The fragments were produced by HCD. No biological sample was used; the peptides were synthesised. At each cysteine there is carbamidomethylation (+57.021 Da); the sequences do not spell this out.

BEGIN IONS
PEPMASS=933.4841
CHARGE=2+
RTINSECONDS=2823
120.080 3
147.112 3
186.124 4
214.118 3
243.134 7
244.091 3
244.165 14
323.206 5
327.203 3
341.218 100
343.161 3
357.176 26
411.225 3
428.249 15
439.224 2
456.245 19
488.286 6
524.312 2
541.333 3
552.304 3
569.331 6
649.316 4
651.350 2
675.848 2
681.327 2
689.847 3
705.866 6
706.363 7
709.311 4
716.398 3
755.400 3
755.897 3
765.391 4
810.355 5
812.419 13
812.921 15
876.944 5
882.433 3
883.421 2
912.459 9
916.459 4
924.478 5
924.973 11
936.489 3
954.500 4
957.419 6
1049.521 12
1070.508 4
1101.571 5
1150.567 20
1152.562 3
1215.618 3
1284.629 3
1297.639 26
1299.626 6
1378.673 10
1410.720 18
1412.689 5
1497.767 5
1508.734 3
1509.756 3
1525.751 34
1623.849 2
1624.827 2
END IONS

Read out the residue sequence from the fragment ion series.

The neutral mass of the precursor (m/z 933.4841, 2+) is 1864.954 Da.

y series, C-terminal residue first, counted from water plus a proton (19.018):
y1 147.112: +128.094 = K
y2 244.165: +97.053 = P
y3 341.218: +97.053 = P
y4 488.286: +147.068 = F
y5 651.350: +163.064 = Y
y6 765.391: +114.041 = N
y7 912.459: +147.068 = F
y8 1049.521: +137.062 = H
y9 1150.567: +101.046 = T
y10 1297.639: +147.072 = F
y11 1410.720: +113.081 = L/I
y13 1623.849: +213.129 = maybe G + R, or N + V; order not shown
Spacing between the final y ion and MH+: 242.11 = maybe E + L/I, or N + Q; order not shown

Beginning at a proton (1.007), read the b ions from the N-terminus:
b2 243.134: +242.127 = maybe E + L/I, or K + N; order not shown
b3 357.176: +114.042 = N
b4 456.245: +99.069 = V
b5 569.331: +113.086 = L/I
b6 716.398: +147.067 = F
b8 954.500: +238.102 = maybe H + T; order not shown
b9 1101.571: +147.071 = F
b10 1215.618: +114.047 = N
b11 1378.673: +163.055 = Y
b12 1525.751: +147.078 = F
Delta (MH+ - H2O - last b): 322.20 = an unread stretch

These steps get as far as (242.127 Da)NVLFTHFNYFPPK, leaving the gaps open. L is written for L/I.

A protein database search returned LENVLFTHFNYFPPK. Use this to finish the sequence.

LE weighs 242.127, for the gap of 242.127.
Calculated mass 1864.951 Da; observed 1864.954 Da.

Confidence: firm
Explained peaks: 120.080 = F immonium, 147.112 = y1, 186.124 = internal-NV-CO, 214.118 = internal-NV, 243.134 = b2, 244.091 = internal-EN, 244.165 = y2, 323.206 = y3-H2O, 327.203 = internal-NVL, 341.218 = y3, 343.161 = internal-ENV, 357.176 = b3, 428.249 = a4, 439.224 = b4-NH3, 456.245 = b4, 488.286 = y4, 541.333 = a5, 552.304 = b5-NH3, 569.331 = b5, 649.316 = y10(2+), 651.350 = y5, 681.327 = b11-NH3(2+), 689.847 = b11(2+), 705.866 = y11(2+), 706.363 = y11(2+) 13C, 716.398 = b6, 755.400 = y12(2+), 755.897 = y12(2+) 13C, 765.391 = y6, 812.419 = y13(2+), 812.921 = y13(2+) 13C, 876.944 = y14(2+), 912.459 = y7, 924.478 = precursor-H2O(2+), 924.973 = precursor-NH3(2+), 936.489 = b8-H2O, 954.500 = b8, 1049.521 = y8, 1101.571 = b9, 1150.567 = y9, 1215.618 = b10, 1297.639 = y10, 1378.673 = b11, 1410.720 = y11, 1508.734 = b12-NH3, 1525.751 = b12, 1623.849 = y13